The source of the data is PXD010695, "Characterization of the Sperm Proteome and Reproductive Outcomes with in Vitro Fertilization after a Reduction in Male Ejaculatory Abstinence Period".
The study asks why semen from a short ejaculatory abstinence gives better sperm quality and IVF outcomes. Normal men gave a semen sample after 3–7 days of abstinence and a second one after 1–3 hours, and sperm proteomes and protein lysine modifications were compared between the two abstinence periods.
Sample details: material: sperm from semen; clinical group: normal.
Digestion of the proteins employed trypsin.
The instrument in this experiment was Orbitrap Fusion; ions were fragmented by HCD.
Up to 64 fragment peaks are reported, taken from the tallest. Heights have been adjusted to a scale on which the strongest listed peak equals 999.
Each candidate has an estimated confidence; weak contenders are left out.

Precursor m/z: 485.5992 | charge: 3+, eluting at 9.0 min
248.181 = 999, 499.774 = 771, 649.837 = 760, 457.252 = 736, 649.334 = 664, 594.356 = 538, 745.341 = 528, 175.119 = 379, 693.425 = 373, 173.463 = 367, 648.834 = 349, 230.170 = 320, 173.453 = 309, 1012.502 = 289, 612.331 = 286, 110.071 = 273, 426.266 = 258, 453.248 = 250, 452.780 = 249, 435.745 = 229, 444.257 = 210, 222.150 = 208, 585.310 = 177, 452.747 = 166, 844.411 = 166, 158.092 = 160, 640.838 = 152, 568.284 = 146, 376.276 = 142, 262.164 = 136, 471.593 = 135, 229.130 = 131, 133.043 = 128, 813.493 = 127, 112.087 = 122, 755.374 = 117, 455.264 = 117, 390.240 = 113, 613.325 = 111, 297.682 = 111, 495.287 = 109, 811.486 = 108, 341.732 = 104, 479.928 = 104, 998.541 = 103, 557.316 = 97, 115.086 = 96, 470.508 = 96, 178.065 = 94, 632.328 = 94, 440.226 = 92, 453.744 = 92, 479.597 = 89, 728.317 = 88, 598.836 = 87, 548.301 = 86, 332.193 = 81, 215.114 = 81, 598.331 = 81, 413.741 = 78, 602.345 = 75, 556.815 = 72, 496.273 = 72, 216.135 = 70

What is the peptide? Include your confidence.
* (tmt)-GRPAVC(cam)QPQGR, confident

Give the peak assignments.
imm(R-NH3): 112.087
imm(C(cam)): 133.043
y(1)-NH3: 158.092
y(1): 175.119
y(2)-NH3: 215.114
b(2)²⁺: 222.150
y(4)²⁺: 229.130
cleaved tag: 230.170
b(3)-NH3²⁺: 262.164
b(4)-NH3²⁺: 297.682
b(2)-NH3: 426.266
b(6)²⁺: 435.745
y(4)-NH3: 440.226
y(4): 457.252
precursor-H2O³⁺: 479.597
precursor-NH3³⁺: 479.928
b(7)²⁺: 499.774
b(8)²⁺: 548.301
y(5)-NH3: 568.284
y(5): 585.310
b(4)-NH3: 594.356
b(9)²⁺: 612.331
b(10)-NH3²⁺: 632.328
b(10)²⁺: 640.838
b(5)-NH3: 693.425
y(6)-NH3: 728.317
y(6): 745.341
y(7): 844.411
b(7): 998.541
y(9): 1012.502